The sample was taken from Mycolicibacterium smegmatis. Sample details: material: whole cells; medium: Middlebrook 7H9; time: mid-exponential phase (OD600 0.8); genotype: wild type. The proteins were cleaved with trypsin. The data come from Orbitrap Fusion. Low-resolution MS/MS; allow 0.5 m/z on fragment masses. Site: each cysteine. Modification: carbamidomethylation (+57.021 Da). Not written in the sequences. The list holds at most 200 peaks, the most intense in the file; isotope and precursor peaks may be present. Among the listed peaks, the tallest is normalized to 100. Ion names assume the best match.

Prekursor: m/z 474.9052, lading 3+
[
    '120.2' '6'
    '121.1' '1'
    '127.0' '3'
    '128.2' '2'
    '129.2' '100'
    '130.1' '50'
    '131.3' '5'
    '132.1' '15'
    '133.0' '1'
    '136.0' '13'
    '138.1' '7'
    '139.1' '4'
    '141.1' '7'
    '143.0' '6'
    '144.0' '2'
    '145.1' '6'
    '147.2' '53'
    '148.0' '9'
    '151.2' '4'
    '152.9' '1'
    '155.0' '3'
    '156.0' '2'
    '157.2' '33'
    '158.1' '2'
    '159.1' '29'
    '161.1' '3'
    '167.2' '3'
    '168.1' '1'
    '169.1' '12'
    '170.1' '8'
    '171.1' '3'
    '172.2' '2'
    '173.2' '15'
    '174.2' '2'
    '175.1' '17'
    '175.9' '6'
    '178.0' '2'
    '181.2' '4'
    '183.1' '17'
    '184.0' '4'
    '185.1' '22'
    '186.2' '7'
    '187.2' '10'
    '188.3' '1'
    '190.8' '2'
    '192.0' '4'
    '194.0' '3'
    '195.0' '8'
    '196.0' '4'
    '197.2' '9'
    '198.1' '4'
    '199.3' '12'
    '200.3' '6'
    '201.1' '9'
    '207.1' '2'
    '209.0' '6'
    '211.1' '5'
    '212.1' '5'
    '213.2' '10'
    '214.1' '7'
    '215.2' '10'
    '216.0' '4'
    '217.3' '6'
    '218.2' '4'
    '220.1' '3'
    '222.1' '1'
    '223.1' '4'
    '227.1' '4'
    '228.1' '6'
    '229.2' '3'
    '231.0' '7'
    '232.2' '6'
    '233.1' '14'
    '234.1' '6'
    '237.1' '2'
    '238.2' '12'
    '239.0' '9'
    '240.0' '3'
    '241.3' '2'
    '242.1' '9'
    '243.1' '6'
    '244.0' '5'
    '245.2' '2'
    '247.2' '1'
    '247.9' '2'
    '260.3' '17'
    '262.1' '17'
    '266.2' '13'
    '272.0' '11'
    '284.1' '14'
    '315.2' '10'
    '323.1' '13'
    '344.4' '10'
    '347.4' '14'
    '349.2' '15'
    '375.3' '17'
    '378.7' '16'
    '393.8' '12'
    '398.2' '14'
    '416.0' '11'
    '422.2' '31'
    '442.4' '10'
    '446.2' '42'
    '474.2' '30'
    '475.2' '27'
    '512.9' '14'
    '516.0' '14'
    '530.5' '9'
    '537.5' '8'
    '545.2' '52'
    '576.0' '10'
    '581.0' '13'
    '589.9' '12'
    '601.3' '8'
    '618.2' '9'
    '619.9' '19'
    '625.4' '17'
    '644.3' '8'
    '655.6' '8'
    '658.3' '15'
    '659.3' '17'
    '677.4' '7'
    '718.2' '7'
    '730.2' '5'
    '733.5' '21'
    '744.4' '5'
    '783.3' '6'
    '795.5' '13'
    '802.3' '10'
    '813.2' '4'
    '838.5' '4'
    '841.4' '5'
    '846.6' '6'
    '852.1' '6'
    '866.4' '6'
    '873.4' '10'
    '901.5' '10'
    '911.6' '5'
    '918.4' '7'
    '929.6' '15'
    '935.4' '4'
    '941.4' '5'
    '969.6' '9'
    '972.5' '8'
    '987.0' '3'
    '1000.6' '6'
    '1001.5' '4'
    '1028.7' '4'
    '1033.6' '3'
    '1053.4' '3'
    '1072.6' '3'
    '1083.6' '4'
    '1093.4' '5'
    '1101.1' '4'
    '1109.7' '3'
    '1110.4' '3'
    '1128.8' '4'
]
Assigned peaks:
* 147.2 = y1+ +K
* 262.1 = y2+ +D
* 375.3 = y3+ +I
* 601.3 = y5+ +PE
* 658.3 = y6+ +G
* 795.5 = y7+ +H
* 398.2 = y7++
* 866.4 = y8+ +A
* 619.9 = y11++ +EGW
* 185.1 = b2+ +IA
* 129.2 = y1-H2O+
* 516.0 = b10-H2O++
* 157.2 = a2+
* 159.1 = imm(W)
First choice: IAEGWAHGPEIDK
Estimated confidence: 99%
Modifications: none; Elemental formula: C64H95N17O20; Matched intensity: 23%; Protein: Short-chain dehydrogenase/reductase SDR (MSMEI_5838, I7GF94); Residues: 260-272; Organism: Mycolicibacterium smegmatis; Precursor neutral mass: 1421.694 Da; Order not shown by the fragments: I1-A2, E3-W5, P9-E10